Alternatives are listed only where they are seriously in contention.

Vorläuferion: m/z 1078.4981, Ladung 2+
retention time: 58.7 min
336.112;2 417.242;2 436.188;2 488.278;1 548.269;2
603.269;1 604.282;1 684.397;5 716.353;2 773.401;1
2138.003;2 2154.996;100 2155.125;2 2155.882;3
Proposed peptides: {"GYDVISVDNYGN[+0.9840]SSPVALER": 0.25, "GYDVISVDN[+0.9840]YGNSSPVALER": 0.25}
Annotated peaks, taking the likeliest candidate: y3 +LER at 417.242, y4 +A at 488.278, y6 +PV at 684.397, b5 at 548.269, b7-H2O at 716.353

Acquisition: The sample was digested using trypsin.